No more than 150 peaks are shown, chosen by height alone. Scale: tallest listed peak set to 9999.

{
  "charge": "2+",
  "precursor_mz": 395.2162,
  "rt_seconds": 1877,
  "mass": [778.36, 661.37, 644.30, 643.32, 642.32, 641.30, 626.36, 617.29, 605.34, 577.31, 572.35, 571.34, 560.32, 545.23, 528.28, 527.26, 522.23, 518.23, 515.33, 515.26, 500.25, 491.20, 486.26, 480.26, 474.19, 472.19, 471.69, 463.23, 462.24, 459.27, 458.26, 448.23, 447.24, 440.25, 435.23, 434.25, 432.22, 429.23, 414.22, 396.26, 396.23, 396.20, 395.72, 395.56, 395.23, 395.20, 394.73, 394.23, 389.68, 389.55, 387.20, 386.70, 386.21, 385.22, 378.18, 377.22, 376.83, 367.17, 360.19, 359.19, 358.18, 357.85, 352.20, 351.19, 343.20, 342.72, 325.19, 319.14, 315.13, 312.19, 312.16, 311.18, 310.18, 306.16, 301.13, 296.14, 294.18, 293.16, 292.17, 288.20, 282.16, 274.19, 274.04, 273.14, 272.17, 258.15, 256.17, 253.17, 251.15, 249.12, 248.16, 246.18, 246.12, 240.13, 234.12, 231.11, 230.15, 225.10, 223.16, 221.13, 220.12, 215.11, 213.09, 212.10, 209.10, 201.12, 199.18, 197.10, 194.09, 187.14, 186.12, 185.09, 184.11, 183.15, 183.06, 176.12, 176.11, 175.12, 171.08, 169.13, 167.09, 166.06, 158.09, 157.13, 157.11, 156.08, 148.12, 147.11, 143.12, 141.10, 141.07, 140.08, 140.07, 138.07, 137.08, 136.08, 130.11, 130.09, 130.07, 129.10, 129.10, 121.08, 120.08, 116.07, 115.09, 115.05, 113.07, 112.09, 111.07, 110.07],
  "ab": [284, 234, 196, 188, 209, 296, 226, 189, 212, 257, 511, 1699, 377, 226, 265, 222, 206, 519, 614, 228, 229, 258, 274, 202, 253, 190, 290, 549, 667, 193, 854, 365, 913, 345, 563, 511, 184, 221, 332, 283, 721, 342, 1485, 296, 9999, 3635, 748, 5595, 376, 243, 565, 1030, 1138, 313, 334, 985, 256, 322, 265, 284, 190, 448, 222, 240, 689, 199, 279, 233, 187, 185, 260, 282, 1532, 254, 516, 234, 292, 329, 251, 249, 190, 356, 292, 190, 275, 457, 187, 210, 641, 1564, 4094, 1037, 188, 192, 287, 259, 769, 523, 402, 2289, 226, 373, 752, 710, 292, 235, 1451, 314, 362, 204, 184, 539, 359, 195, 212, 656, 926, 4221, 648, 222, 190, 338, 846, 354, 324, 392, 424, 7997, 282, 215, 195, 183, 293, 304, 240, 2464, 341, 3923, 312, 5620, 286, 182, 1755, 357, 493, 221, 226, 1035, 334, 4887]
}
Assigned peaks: 110.07 H immonium, 111.07 H immonium M+1, 129.10 y1-H2O, 130.09 y1-NH3, 130.11 y1-H2O M+1, 136.08 Y immonium, 137.08 Y immonium M+1, 147.11 y1, 148.12 y1 M+1, 197.10 a2, 225.10 b2, 256.17 internal AAL, 292.17 y2-H2O, 296.14 b3, 310.18 y2, 367.17 b4, 386.21 precursor-H2O++, 386.70 precursor-NH3++, 387.20 precursor-NH3++ M+1, 462.24 b5-H2O, 480.26 b5, 643.32 b6
Rank 1: SHAALYK, 0.90
Modifications: none; Chemical formula: C36H56N10O10; Monoisotopic mass: 788.4181 Da; Explained intensity: 29%; Bonds covered: 5 of 6; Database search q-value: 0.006; Protein match: Rubrerythrin family protein (GQ588_08340, A0A857DJJ9); Protein positions: 111-117; Organism: Dehalobacter restrictus; Precursor neutral mass: 788.418 Da

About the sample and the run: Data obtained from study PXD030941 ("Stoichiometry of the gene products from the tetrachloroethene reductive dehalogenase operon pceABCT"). The sample analysed here came from Dehalobacter restrictus. The peptides come from proteins digested with trypsin. Data were collected with HCD fragmentation on Orbitrap Exploris 480.